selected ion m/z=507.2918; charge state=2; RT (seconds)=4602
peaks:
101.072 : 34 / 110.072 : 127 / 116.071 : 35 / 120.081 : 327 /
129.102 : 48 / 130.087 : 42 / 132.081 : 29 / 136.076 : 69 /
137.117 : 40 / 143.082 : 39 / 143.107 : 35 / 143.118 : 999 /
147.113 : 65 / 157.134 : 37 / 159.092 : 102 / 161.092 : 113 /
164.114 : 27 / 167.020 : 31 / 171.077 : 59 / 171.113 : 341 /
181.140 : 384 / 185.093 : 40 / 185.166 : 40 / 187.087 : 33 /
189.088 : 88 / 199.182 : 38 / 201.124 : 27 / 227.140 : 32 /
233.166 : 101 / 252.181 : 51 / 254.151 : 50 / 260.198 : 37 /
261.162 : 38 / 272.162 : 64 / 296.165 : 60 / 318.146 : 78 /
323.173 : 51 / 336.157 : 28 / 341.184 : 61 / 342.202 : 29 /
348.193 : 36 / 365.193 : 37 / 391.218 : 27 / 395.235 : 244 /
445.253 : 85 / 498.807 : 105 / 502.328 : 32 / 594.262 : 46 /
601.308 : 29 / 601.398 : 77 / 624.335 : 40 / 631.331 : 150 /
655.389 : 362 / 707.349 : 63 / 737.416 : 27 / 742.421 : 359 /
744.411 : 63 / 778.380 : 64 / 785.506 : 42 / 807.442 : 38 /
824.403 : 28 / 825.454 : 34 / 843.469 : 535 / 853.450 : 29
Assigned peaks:
imm(F): 120.081
a2: 143.118
TS-28 internal: 161.092
y1-17: 164.114
TS-18 internal: 171.077
b2: 171.113
y1: 181.140
TS internal: 189.088
FL-28 internal: 233.166
b3-18: 254.151
FL internal: 261.162
b3: 272.162
y2: 296.165
TSF-18 internal: 318.146
TSF internal: 336.157
b4-18: 341.184
SFL internal: 348.193
y3: 395.235
y5: 655.389
y6: 742.421
y7-18: 825.454
y7: 843.469
Likeliest peptide: GITSFLVDR(+6) (secure)
Modifications: a heavy SILAC label on R9 | Calculated mass: 1012.5649 Da | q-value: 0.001 | Protein: Short/branched chain specific acyl-CoA dehydrogenase, mitochondrial (ACADSB, P45954) | Protein positions: 231-239 | Residues the ladder does not order: G1-I2, F5-L6

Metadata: The biological source of the sample is Homo sapiens. Sample details: strain: SNU-16; material: cells; health: stomach cancer; fraction: fraction 6. The sample was digested using trypsin. Setup: Q Exactive, HCD.